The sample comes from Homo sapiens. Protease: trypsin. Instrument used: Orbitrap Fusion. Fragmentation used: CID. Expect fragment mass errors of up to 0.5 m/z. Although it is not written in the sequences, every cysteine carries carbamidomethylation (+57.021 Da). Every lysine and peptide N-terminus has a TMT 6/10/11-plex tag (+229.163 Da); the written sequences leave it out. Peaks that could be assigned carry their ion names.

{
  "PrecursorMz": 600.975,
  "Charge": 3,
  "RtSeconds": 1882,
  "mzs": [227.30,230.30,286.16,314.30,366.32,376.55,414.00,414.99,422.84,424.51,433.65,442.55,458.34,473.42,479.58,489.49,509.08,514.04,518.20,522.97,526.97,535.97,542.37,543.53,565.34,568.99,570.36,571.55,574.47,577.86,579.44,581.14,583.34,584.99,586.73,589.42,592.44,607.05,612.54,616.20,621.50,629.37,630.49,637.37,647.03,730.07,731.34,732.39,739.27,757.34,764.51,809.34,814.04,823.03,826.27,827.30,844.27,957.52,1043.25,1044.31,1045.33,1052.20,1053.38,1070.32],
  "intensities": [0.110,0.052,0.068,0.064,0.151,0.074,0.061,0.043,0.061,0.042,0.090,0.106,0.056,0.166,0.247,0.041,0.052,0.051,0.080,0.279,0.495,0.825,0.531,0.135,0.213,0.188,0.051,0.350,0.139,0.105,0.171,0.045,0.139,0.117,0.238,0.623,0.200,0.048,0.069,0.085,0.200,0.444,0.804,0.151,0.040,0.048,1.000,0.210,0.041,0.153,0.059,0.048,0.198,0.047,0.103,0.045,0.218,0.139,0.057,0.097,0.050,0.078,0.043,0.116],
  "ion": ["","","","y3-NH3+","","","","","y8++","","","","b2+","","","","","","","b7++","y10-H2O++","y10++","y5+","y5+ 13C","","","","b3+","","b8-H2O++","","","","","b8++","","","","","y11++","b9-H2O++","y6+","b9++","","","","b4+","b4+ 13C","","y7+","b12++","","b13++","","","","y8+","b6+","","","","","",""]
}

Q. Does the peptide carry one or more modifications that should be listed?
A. No modification to report.

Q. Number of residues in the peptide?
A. The peptide is 14 residues long.

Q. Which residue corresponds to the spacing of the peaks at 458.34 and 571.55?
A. Gap of 113.21 observed, consistent with residue mass 113.08 for leucine or isoleucine (L/I).

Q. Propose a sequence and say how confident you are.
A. EVLCPESQSPNGVR - 0.99

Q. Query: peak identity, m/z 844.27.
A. Identity of m/z 844.27: y8+ - the last 8 residues (SQSPNGVR), charge 1+.